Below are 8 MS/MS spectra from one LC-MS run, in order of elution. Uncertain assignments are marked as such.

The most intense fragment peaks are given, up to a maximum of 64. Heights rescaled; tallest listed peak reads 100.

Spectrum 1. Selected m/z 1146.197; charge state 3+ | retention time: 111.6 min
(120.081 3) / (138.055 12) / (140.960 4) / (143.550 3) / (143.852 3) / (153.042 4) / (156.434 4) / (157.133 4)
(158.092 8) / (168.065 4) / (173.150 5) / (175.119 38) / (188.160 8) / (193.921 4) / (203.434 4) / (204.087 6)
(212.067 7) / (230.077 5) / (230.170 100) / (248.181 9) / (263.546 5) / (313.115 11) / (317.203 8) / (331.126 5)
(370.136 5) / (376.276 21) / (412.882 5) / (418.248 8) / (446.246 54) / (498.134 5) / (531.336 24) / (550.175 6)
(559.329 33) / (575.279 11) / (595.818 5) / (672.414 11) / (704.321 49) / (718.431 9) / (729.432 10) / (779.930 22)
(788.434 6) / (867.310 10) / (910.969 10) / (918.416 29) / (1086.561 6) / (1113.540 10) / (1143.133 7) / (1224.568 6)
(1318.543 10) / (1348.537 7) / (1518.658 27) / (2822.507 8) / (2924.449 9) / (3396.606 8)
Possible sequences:
1. (tmt)-SEIIGNQDK(tmt)DFDSISS(ph)EDVDEAEAER (0.50)
2. (tmt)-SEIIGNQDK(tmt)DFDSIS(ph)SEDVDEAEAER (0.40)
3. (tmt)-SEIIGNQDK(tmt)DFDS(ph)ISSEDVDEAEAER (0.05)
These differ only in where the modification sits.
Peak annotations (first sequence):
(120.081 3) <immonium F> / (138.055 12) <unassigned> / (140.960 4) <unassigned> / (143.550 3) <unassigned> / (143.852 3) <unassigned> / (153.042 4) <unassigned> / (156.434 4) <unassigned> / (157.133 4) <unassigned>
(158.092 8) <y1-NH3> / (168.065 4) <unassigned> / (173.150 5) <unassigned> / (175.119 38) <y1> / (188.160 8) <unassigned> / (193.921 4) <unassigned> / (203.434 4) <unassigned> / (204.087 6) <unassigned>
(212.067 7) <unassigned> / (230.077 5) <unassigned> / (230.170 100) <intact tag> / (248.181 9) <unassigned> / (263.546 5) <unassigned> / (313.115 11) <unassigned> / (317.203 8) <b1> / (331.126 5) <unassigned>
(370.136 5) <unassigned> / (376.276 21) <unassigned> / (412.882 5) <unassigned> / (418.248 8) <a2> / (446.246 54) <b2> / (498.134 5) <unassigned> / (531.336 24) <a3> / (550.175 6) <unassigned>
(559.329 33) <b3> / (575.279 11) <y5> / (595.818 5) <unassigned> / (672.414 11) <b4> / (704.321 49) <y6> / (718.431 9) <unassigned> / (729.432 10) <b5> / (779.930 22) <b10++>
(788.434 6) <unassigned> / (867.310 10) <unassigned> / (910.969 10) <b12++> / (918.416 29) <y8> / (1086.561 6) <b8> / (1113.540 10) <prec-H3PO4+++> / (1143.133 7) <unassigned> / (1224.568 6) <unassigned>
(1318.543 10) <y12-H3PO4> / (1348.537 7) <unassigned> / (1518.658 27) <y14-H3PO4> / (2822.507 8) <unassigned> / (2924.449 9) <unassigned> / (3396.606 8) <unassigned>

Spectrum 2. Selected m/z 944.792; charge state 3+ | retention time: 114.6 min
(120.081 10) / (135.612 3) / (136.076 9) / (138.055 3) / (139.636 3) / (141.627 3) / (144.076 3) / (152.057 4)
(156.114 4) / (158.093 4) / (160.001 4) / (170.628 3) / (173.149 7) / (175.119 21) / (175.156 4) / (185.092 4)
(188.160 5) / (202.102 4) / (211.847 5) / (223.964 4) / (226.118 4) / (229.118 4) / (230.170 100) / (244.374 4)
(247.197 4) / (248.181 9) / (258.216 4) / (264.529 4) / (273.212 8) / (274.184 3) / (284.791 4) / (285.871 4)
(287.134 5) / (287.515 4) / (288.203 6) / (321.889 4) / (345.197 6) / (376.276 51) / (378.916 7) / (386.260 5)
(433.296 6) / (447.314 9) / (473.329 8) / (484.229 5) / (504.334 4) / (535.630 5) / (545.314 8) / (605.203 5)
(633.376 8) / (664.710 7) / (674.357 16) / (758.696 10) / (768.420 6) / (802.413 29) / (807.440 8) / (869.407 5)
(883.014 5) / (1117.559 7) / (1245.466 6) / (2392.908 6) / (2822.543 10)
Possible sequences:
1. (tmt)-DLSEQLDSVTLENGS(ph)QSSGEAK(tmt) (0.45)
2. (tmt)-DLSEQLDSVT(ph)LENGSQSSGEAK(tmt) (0.35)
These differ only in where the modification sits.
Peak annotations (first sequence):
(120.081 10) <unassigned> / (135.612 3) <unassigned> / (136.076 9) <unassigned> / (138.055 3) <unassigned> / (139.636 3) <unassigned> / (141.627 3) <unassigned> / (144.076 3) <unassigned> / (152.057 4) <unassigned>
(156.114 4) <unassigned> / (158.093 4) <unassigned> / (160.001 4) <unassigned> / (170.628 3) <unassigned> / (173.149 7) <unassigned> / (175.119 21) <unassigned> / (175.156 4) <unassigned> / (185.092 4) <unassigned>
(188.160 5) <unassigned> / (202.102 4) <unassigned> / (211.847 5) <unassigned> / (223.964 4) <unassigned> / (226.118 4) <unassigned> / (229.118 4) <unassigned> / (230.170 100) <intact tag> / (244.374 4) <unassigned>
(247.197 4) <unassigned> / (248.181 9) <unassigned> / (258.216 4) <unassigned> / (264.529 4) <unassigned> / (273.212 8) <unassigned> / (274.184 3) <unassigned> / (284.791 4) <unassigned> / (285.871 4) <unassigned>
(287.134 5) <unassigned> / (287.515 4) <unassigned> / (288.203 6) <unassigned> / (321.889 4) <unassigned> / (345.197 6) <b1> / (376.276 51) <y1> / (378.916 7) <unassigned> / (386.260 5) <unassigned>
(433.296 6) <unassigned> / (447.314 9) <y2> / (473.329 8) <unassigned> / (484.229 5) <unassigned> / (504.334 4) <unassigned> / (535.630 5) <unassigned> / (545.314 8) <b3> / (605.203 5) <unassigned>
(633.376 8) <y4> / (664.710 7) <unassigned> / (674.357 16) <b4> / (758.696 10) <unassigned> / (768.420 6) <unassigned> / (802.413 29) <b5> / (807.440 8) <y6> / (869.407 5) <unassigned>
(883.014 5) <unassigned> / (1117.559 7) <b8> / (1245.466 6) <unassigned> / (2392.908 6) <unassigned> / (2822.543 10) <unassigned>

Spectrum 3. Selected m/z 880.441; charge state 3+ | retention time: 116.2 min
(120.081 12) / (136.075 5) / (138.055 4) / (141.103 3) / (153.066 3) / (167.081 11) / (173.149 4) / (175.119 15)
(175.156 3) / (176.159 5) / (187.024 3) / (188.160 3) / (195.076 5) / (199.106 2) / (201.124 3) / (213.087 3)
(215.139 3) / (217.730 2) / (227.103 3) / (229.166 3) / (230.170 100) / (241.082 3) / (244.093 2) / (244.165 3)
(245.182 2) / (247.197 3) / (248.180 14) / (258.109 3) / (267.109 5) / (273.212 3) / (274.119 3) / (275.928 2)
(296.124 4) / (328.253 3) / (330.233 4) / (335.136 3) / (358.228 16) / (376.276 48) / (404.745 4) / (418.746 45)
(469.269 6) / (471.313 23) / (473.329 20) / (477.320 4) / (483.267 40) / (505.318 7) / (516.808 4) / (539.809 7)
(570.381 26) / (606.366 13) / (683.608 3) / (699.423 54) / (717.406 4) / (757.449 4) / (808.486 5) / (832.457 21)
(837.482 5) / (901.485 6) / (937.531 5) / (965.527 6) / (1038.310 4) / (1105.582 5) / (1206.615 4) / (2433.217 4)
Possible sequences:
1. (tmt)-QIVEHELQETGFS(ph)PETEK(tmt) (0.98)
Share of listed intensity explained: 71% | Bond coverage: 11 of 17 | Stretches of unproven order: Q8-S13, P14-E15
Peak annotations:
(120.081 12) <immonium F> / (136.075 5) <unassigned> / (138.055 4) <unassigned> / (141.103 3) <unassigned> / (153.066 3) <unassigned> / (167.081 11) <unassigned> / (173.149 4) <unassigned> / (175.119 15) <unassigned>
(175.156 3) <unassigned> / (176.159 5) <unassigned> / (187.024 3) <unassigned> / (188.160 3) <unassigned> / (195.076 5) <unassigned> / (199.106 2) <internal-PE-CO> / (201.124 3) <unassigned> / (213.087 3) <unassigned>
(215.139 3) <unassigned> / (217.730 2) <unassigned> / (227.103 3) <internal-PE> / (229.166 3) <unassigned> / (230.170 100) <intact tag> / (241.082 3) <unassigned> / (244.093 2) <unassigned> / (244.165 3) <unassigned>
(245.182 2) <unassigned> / (247.197 3) <unassigned> / (248.180 14) <unassigned> / (258.109 3) <internal-QE> / (267.109 5) <internal-EH> / (273.212 3) <unassigned> / (274.119 3) <unassigned> / (275.928 2) <unassigned>
(296.124 4) <unassigned> / (328.253 3) <unassigned> / (330.233 4) <a1> / (335.136 3) <unassigned> / (358.228 16) <b1> / (376.276 48) <y1> / (404.745 4) <unassigned> / (418.746 45) <b5++>
(469.269 6) <unassigned> / (471.313 23) <b2> / (473.329 20) <unassigned> / (477.320 4) <unassigned> / (483.267 40) <b6++> / (505.318 7) <y2> / (516.808 4) <unassigned> / (539.809 7) <b7++>
(570.381 26) <b3> / (606.366 13) <y3> / (683.608 3) <unassigned> / (699.423 54) <b4> / (717.406 4) <unassigned> / (757.449 4) <unassigned> / (808.486 5) <unassigned> / (832.457 21) <y5>
(837.482 5) <unassigned> / (901.485 6) <y6-H3PO4> / (937.531 5) <a6> / (965.527 6) <b6> / (1038.310 4) <unassigned> / (1105.582 5) <y8-H3PO4> / (1206.615 4) <y9-H3PO4> / (2433.217 4) <unassigned>

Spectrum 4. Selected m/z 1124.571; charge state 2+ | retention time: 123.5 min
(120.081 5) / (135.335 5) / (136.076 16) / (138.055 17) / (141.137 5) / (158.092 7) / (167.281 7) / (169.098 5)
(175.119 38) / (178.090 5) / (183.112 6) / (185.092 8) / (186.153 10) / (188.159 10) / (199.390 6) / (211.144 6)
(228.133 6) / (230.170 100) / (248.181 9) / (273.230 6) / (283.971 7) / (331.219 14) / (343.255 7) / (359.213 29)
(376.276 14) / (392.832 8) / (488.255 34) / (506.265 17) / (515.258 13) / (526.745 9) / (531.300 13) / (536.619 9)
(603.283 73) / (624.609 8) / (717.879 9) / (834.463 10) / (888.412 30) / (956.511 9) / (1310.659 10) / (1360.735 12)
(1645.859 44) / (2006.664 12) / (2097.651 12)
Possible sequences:
1. (tmt)-EEDGIDYAAVTVQLPGGER (0.90)
Share of listed intensity explained: 62% | Bond coverage: 7 of 18 | Stretches of unproven order: G4-D6, Y7-V10, T11-L14, P15-E18
Peak annotations:
(120.081 5) <unassigned> / (135.335 5) <unassigned> / (136.076 16) <immonium Y> / (138.055 17) <unassigned> / (141.137 5) <unassigned> / (158.092 7) <y1-NH3> / (167.281 7) <unassigned> / (169.098 5) <unassigned>
(175.119 38) <y1> / (178.090 5) <unassigned> / (183.112 6) <unassigned> / (185.092 8) <unassigned> / (186.153 10) <unassigned> / (188.159 10) <unassigned> / (199.390 6) <unassigned> / (211.144 6) <internal-LP>
(228.133 6) <internal-VQ> / (230.170 100) <intact tag> / (248.181 9) <unassigned> / (273.230 6) <unassigned> / (283.971 7) <unassigned> / (331.219 14) <a1> / (343.255 7) <unassigned> / (359.213 29) <b1>
(376.276 14) <unassigned> / (392.832 8) <unassigned> / (488.255 34) <b2> / (506.265 17) <unassigned> / (515.258 13) <y5> / (526.745 9) <unassigned> / (531.300 13) <unassigned> / (536.619 9) <unassigned>
(603.283 73) <b3> / (624.609 8) <unassigned> / (717.879 9) <unassigned> / (834.463 10) <unassigned> / (888.412 30) <b6> / (956.511 9) <y9> / (1310.659 10) <unassigned> / (1360.735 12) <unassigned>
(1645.859 44) <y16> / (2006.664 12) <unassigned> / (2097.651 12) <unassigned>

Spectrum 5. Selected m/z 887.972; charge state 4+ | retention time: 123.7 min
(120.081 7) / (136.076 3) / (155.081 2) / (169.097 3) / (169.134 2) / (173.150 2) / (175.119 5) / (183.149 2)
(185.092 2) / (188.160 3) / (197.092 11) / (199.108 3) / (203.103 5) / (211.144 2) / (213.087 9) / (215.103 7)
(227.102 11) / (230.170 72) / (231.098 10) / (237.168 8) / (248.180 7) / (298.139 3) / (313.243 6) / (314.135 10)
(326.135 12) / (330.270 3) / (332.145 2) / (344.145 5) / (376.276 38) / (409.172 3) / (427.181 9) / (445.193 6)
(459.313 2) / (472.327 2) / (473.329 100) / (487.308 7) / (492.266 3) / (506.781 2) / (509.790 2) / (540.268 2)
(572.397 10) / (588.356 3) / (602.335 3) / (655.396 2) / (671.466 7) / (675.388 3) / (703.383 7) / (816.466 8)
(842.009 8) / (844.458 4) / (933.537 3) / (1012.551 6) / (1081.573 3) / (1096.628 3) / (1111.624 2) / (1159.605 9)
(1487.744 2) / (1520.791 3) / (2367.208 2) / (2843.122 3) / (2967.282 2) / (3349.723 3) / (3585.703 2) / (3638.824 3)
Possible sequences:
1. (ac)-ATETLDEK(tmt)TPEVNS(ph)PAK(tmt)EEIDVVPK(tmt) (0.85)
Share of listed intensity explained: 78% | Bond coverage: 9 of 24 | Stretches of unproven order: A1-T2, L5-K8, T9-S14, P15-D21
Peak annotations:
(120.081 7) <unassigned> / (136.076 3) <unassigned> / (155.081 2) <unassigned> / (169.097 3) <internal-PA> / (169.134 2) <unassigned> / (173.150 2) <unassigned> / (175.119 5) <unassigned> / (183.149 2) <unassigned>
(185.092 2) <unassigned> / (188.160 3) <unassigned> / (197.092 11) <b2-H2O> / (199.108 3) <internal-TP> / (203.103 5) <internal-TE-CO> / (211.144 2) <unassigned> / (213.087 9) <internal-TE-H2O> / (215.103 7) <b2>
(227.102 11) <internal-PE> / (230.170 72) <intact tag> / (231.098 10) <internal-TE> / (237.168 8) <y2++> / (248.180 7) <unassigned> / (298.139 3) <unassigned> / (313.243 6) <unassigned> / (314.135 10) <internal-TET-H2O>
(326.135 12) <b3-H2O> / (330.270 3) <unassigned> / (332.145 2) <internal-TET> / (344.145 5) <b3> / (376.276 38) <y1> / (409.172 3) <unassigned> / (427.181 9) <b4-H2O> / (445.193 6) <b4>
(459.313 2) <internal-K(tmt)T> / (472.327 2) <unassigned> / (473.329 100) <y2> / (487.308 7) <internal-EK(tmt)> / (492.266 3) <unassigned> / (506.781 2) <unassigned> / (509.790 2) <unassigned> / (540.268 2) <b5-H2O>
(572.397 10) <y3> / (588.356 3) <internal-EK(tmt)T> / (602.335 3) <internal-DEK(tmt)> / (655.396 2) <internal-PAK(tmt)E> / (671.466 7) <y4> / (675.388 3) <unassigned> / (703.383 7) <internal-DEK(tmt)T> / (816.466 8) <unassigned>
(842.009 8) <y11++> / (844.458 4) <unassigned> / (933.537 3) <y13-H3PO4++> / (1012.551 6) <unassigned> / (1081.573 3) <unassigned> / (1096.628 3) <unassigned> / (1111.624 2) <unassigned> / (1159.605 9) <b8>
(1487.744 2) <unassigned> / (1520.791 3) <unassigned> / (2367.208 2) <unassigned> / (2843.122 3) <unassigned> / (2967.282 2) <unassigned> / (3349.723 3) <unassigned> / (3585.703 2) <unassigned> / (3638.824 3) <unassigned>

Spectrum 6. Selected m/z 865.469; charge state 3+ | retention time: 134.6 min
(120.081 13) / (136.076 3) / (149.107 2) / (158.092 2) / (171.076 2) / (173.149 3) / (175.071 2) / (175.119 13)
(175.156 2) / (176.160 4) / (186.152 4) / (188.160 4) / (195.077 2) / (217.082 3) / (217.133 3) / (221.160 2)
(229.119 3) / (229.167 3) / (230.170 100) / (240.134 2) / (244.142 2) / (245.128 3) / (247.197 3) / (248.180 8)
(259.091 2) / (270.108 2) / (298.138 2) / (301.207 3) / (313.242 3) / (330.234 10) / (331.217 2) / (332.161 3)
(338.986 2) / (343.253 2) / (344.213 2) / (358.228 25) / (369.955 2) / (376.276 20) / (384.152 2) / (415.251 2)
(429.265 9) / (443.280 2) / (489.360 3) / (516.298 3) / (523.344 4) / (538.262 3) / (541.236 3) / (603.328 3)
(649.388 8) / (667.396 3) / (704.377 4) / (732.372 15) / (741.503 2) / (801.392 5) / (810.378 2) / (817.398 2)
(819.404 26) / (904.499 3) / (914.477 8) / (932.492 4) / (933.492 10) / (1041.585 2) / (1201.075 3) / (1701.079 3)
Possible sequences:
1. (tmt)-QASSESLPFS(ph)LNK(tmt)GSFK(tmt) (0.80)
2. (tmt)-QASSESLPFSLNK(tmt)GS(ph)FK(tmt) (0.15)
These differ only in where the modification sits.
Peak annotations (first sequence):
(120.081 13) <immonium F> / (136.076 3) <unassigned> / (149.107 2) <unassigned> / (158.092 2) <unassigned> / (171.076 2) <unassigned> / (173.149 3) <unassigned> / (175.071 2) <unassigned> / (175.119 13) <unassigned>
(175.156 2) <unassigned> / (176.160 4) <unassigned> / (186.152 4) <unassigned> / (188.160 4) <unassigned> / (195.077 2) <unassigned> / (217.082 3) <unassigned> / (217.133 3) <unassigned> / (221.160 2) <unassigned>
(229.119 3) <unassigned> / (229.167 3) <unassigned> / (230.170 100) <intact tag> / (240.134 2) <unassigned> / (244.142 2) <unassigned> / (245.128 3) <unassigned> / (247.197 3) <unassigned> / (248.180 8) <unassigned>
(259.091 2) <unassigned> / (270.108 2) <unassigned> / (298.138 2) <unassigned> / (301.207 3) <unassigned> / (313.242 3) <unassigned> / (330.234 10) <a1> / (331.217 2) <unassigned> / (332.161 3) <unassigned>
(338.986 2) <unassigned> / (343.253 2) <unassigned> / (344.213 2) <unassigned> / (358.228 25) <b1> / (369.955 2) <unassigned> / (376.276 20) <y1> / (384.152 2) <unassigned> / (415.251 2) <unassigned>
(429.265 9) <b2> / (443.280 2) <unassigned> / (489.360 3) <unassigned> / (516.298 3) <b3> / (523.344 4) <y2> / (538.262 3) <unassigned> / (541.236 3) <unassigned> / (603.328 3) <b4>
(649.388 8) <y4-H2O> / (667.396 3) <y4> / (704.377 4) <a5> / (732.372 15) <b5> / (741.503 2) <unassigned> / (801.392 5) <b6-H2O> / (810.378 2) <unassigned> / (817.398 2) <unassigned>
(819.404 26) <b6> / (904.499 3) <a7> / (914.477 8) <b7-H2O> / (932.492 4) <b7> / (933.492 10) <unassigned> / (1041.585 2) <unassigned> / (1201.075 3) <unassigned> / (1701.079 3) <unassigned>

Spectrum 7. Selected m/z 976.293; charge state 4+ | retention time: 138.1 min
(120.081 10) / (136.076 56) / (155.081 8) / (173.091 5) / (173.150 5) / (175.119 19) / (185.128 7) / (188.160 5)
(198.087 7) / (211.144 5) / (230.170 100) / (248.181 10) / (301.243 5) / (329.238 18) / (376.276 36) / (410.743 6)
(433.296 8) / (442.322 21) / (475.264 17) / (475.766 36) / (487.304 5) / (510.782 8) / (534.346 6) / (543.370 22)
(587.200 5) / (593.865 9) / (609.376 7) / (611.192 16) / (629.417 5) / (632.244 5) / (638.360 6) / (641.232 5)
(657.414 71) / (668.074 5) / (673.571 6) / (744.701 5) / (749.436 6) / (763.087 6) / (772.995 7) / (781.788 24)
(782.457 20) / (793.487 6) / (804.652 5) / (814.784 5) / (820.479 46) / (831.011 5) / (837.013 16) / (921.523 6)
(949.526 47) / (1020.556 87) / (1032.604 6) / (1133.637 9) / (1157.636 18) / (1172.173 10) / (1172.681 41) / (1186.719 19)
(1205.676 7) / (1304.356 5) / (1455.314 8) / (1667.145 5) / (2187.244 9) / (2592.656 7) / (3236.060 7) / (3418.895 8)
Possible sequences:
1. (tmt)-VLTNYEAIASGLPGTSSQIEK(tmt)PK(tmt)S(ph)ETGK(tmt) (0.95)
Share of listed intensity explained: 62% | Bond coverage: 12 of 27 | Stretches of unproven order: A9-G14, T15-E25
Peak annotations:
(120.081 10) <unassigned> / (136.076 56) <immonium Y> / (155.081 8) <internal-PG> / (173.091 5) <unassigned> / (173.150 5) <unassigned> / (175.119 19) <unassigned> / (185.128 7) <internal-AI> / (188.160 5) <unassigned>
(198.087 7) <unassigned> / (211.144 5) <internal-LP> / (230.170 100) <intact tag> / (248.181 10) <unassigned> / (301.243 5) <a1> / (329.238 18) <b1> / (376.276 36) <y1> / (410.743 6) <unassigned>
(433.296 8) <y2> / (442.322 21) <b2> / (475.264 17) <unassigned> / (475.766 36) <unassigned> / (487.304 5) <internal-EK(tmt)> / (510.782 8) <unassigned> / (534.346 6) <y3> / (543.370 22) <b3>
(587.200 5) <unassigned> / (593.865 9) <y7-H3PO4++> / (609.376 7) <unassigned> / (611.192 16) <unassigned> / (629.417 5) <a4> / (632.244 5) <unassigned> / (638.360 6) <unassigned> / (641.232 5) <unassigned>
(657.414 71) <b4> / (668.074 5) <unassigned> / (673.571 6) <unassigned> / (744.701 5) <unassigned> / (749.436 6) <unassigned> / (763.087 6) <y14+++> / (772.995 7) <unassigned> / (781.788 24) <unassigned>
(782.457 20) <unassigned> / (793.487 6) <unassigned> / (804.652 5) <unassigned> / (814.784 5) <unassigned> / (820.479 46) <b5> / (831.011 5) <unassigned> / (837.013 16) <y9-H3PO4++> / (921.523 6) <a6>
(949.526 47) <b6> / (1020.556 87) <b7> / (1032.604 6) <unassigned> / (1133.637 9) <b8> / (1157.636 18) <unassigned> / (1172.173 10) <y16-H3PO4++> / (1172.681 41) <unassigned> / (1186.719 19) <y7-H3PO4>
(1205.676 7) <unassigned> / (1304.356 5) <unassigned> / (1455.314 8) <unassigned> / (1667.145 5) <unassigned> / (2187.244 9) <unassigned> / (2592.656 7) <unassigned> / (3236.060 7) <unassigned> / (3418.895 8) <unassigned>

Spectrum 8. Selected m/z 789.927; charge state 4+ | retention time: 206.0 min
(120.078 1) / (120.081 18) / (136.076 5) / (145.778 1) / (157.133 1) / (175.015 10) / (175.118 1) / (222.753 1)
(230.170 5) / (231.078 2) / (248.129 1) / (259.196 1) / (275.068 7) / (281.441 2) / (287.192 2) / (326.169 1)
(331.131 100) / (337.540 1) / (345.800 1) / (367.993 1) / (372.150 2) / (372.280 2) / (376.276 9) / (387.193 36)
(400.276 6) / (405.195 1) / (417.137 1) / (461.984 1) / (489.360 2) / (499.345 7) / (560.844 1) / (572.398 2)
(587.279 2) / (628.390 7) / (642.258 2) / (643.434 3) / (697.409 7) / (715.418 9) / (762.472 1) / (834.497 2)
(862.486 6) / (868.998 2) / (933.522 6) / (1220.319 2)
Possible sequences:
1. (tmt)-GIVESFAIDQQLFFDYFTVAM(ox)IK(tmt) (0.90)
Share of listed intensity explained: 36% | Bond coverage: 9 of 22 | Stretches of unproven order: I8-M21
Peak annotations:
(120.078 1) <unassigned> / (120.081 18) <immonium F> / (136.076 5) <immonium Y> / (145.778 1) <unassigned> / (157.133 1) <unassigned> / (175.015 10) <unassigned> / (175.118 1) <unassigned> / (222.753 1) <unassigned>
(230.170 5) <intact tag> / (231.078 2) <unassigned> / (248.129 1) <unassigned> / (259.196 1) <a1> / (275.068 7) <unassigned> / (281.441 2) <unassigned> / (287.192 2) <b1> / (326.169 1) <unassigned>
(331.131 100) <unassigned> / (337.540 1) <unassigned> / (345.800 1) <unassigned> / (367.993 1) <unassigned> / (372.150 2) <internal-DQQ> / (372.280 2) <a2> / (376.276 9) <y1> / (387.193 36) <unassigned>
(400.276 6) <b2> / (405.195 1) <unassigned> / (417.137 1) <unassigned> / (461.984 1) <unassigned> / (489.360 2) <y2> / (499.345 7) <b3> / (560.844 1) <unassigned> / (572.398 2) <y3-CH4SO>
(587.279 2) <unassigned> / (628.390 7) <b4> / (642.258 2) <unassigned> / (643.434 3) <y4-CH4SO> / (697.409 7) <b5-H2O> / (715.418 9) <b5> / (762.472 1) <unassigned> / (834.497 2) <a6>
(862.486 6) <b6> / (868.998 2) <unassigned> / (933.522 6) <b7> / (1220.319 2) <unassigned>

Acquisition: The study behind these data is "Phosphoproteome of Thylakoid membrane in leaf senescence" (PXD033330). Source organism: Arabidopsis thaliana. The study asks how the thylakoid kinase STN7 affects leaf senescence in Arabidopsis. Thylakoid membrane proteomes and phosphoproteomes from wild type and stn7 mutant leaves across senescence were compared using 6-plex TMT labelling, with all conditions mixed in each run. Recorded for this sample: material: leaf thylakoid membrane; extract: phosphopeptides (Fe3+-NTA IMAC enrichment); fraction: 03. Cleaved with trypsin. These spectra were measured on Q Exactive.